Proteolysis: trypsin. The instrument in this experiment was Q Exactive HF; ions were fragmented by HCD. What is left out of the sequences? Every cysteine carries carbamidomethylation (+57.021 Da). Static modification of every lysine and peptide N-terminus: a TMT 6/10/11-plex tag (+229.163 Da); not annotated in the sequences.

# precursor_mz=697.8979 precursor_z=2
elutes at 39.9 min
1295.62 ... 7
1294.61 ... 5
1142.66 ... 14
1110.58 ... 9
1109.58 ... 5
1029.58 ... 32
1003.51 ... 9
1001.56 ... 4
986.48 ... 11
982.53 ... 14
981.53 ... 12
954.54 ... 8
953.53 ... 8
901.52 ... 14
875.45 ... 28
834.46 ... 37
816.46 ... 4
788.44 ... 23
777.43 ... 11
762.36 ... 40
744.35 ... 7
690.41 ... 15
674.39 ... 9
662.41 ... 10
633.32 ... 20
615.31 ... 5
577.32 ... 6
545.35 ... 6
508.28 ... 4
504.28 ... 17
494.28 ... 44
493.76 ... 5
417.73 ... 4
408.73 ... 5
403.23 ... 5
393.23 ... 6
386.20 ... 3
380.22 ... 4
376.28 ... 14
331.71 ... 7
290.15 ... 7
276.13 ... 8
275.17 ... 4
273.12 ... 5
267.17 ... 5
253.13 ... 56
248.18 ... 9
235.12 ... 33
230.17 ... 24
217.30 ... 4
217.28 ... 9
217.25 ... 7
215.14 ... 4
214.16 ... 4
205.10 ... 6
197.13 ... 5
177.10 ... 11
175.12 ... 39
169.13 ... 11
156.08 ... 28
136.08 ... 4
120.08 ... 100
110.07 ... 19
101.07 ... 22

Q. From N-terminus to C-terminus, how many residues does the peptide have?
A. 10 amino acid residues.

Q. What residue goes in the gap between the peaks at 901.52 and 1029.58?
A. Spacing 128.06 -> glutamine (Q), residue mass 128.06.

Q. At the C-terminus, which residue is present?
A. Histidine, H.

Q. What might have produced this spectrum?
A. TTIENIQLPH (confidence 0.99)

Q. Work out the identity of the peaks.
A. y_1 at 156.08; y_2 at 253.13; b_3 at 545.35; b_4 at 674.39; b_5 at 788.44; b_6 at 901.52; b_7 at 1029.58; b_8 at 1142.66; y_2-H2O at 235.12; imm Q at 101.07; imm H at 110.07; tag ion at 230.17

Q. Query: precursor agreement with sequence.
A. Calculated m/z: 697.8957; error: +3.2 ppm.

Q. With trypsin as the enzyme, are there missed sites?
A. Zero missed sites.

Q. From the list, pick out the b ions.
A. b3, b4, b5, b6, b7 and b8.